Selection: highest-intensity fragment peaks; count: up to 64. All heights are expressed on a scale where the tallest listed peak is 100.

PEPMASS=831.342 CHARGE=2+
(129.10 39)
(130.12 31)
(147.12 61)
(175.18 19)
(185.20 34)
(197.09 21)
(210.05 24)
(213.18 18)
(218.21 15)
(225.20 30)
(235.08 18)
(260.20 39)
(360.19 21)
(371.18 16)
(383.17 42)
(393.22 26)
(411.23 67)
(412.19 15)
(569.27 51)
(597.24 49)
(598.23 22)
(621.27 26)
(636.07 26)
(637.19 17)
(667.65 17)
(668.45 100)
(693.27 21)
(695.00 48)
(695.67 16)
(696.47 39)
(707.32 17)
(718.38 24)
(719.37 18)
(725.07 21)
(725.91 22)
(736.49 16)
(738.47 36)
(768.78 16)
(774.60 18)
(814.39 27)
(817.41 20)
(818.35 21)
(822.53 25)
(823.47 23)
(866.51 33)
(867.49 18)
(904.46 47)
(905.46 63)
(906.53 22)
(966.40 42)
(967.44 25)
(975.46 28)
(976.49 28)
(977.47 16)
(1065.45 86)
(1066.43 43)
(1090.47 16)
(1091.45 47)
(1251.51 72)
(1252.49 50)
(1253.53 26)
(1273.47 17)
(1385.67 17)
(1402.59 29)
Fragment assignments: 147.12 = y1 +K | 260.20 = y2 +I | 621.27 = y5 +CEE | 966.40 = y8 +DDD | 1065.45 = y9 +V | 1251.51 = y10 +W | 695.00 = y11++ +H | 738.47 = y12++ +S | 411.23 = b4 | 597.24 = b5 +W | 696.47 = b6 +V | 1273.47 = b11 | 1402.59 = b12 +E | 129.10 = y1-H2O | 371.18 = y3-H2O | 718.38 = y6-H2O | 393.22 = b4-H2O | 383.17 = a4 | 569.27 = a5 | 822.53 = prec-H2O++ | 412.19 = b4 isotope | 598.23 = b5 isotope | 967.44 = y8 isotope | 1066.43 = y9 isotope | 1252.49 = y10 isotope
Suggested sequence: GESHWVDDDCEEIK - 0.99
PTMs: none
Matched intensity: 50%
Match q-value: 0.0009
From protein: Autotaxin (ENPP2, Q13822)
Measured neutral mass: 1660.669 Da
Order not fixed by the main ion series: G1-E2, C10-E11

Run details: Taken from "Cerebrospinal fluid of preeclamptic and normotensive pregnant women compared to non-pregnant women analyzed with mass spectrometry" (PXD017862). The sample was sourced from Homo sapiens. Digestion of the proteins employed trypsin. Instrument: Orbitrap Fusion Lumos (fragmentation by HCD). MS2 resolution: low (0.5 m/z tolerance).